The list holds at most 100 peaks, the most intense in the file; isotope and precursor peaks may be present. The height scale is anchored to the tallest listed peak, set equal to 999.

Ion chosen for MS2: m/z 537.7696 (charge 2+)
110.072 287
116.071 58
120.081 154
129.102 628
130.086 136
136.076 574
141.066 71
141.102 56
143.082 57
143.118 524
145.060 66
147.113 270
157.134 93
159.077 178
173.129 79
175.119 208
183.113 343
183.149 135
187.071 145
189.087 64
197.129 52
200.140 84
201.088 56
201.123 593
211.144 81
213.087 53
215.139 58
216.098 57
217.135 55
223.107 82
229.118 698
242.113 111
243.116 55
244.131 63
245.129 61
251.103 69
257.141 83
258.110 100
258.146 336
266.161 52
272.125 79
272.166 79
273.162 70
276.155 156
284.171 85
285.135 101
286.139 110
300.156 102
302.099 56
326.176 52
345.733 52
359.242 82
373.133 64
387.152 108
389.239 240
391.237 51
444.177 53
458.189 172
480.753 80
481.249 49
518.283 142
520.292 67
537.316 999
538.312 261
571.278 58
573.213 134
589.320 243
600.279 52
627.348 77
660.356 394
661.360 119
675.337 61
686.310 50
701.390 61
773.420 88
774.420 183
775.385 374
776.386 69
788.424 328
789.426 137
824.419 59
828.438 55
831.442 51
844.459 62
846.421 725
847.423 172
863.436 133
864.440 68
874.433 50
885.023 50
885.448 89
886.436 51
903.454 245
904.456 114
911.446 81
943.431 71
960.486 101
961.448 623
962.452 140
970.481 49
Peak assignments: y1-H2O 129.102 | y1-NH3 130.086 | y1 147.113 | a2 201.123 | b2 229.118 | int ADA 258.110 | y2-H2O 258.146 | int AAE 272.125 | y2 276.155 | b3 300.156 | int DAD 302.099 | int DADA 373.133 | int DAAE 387.152 | y3 389.239 | y4 518.283 | y5 589.320 | y6 660.356 | y6 M+1 661.360 | y7 775.385 | y7 M+1 776.386 | y8 846.421 | y8 M+1 847.423 | y9-H2O 943.431 | y9 961.448 | y9 M+1 962.452
Best hit: LDADAAEIEK
Confidence: confident, 99%
Molecular formula: C45H75N11O19
Monoisotopic mass: 1073.5241 Da
Explained intensity: 42%
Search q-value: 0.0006
Species: Saccharomyces cerevisiae
Measured neutral mass: 1073.525 Da

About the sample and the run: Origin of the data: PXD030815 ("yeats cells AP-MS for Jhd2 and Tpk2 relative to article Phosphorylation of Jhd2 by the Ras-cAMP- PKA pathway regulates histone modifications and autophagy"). The biological material was derived from Saccharomyces cerevisiae. Proteins were cut into peptides with trypsin. Spectra were acquired by HCD fragmentation; the instrument was Q Exactive HF.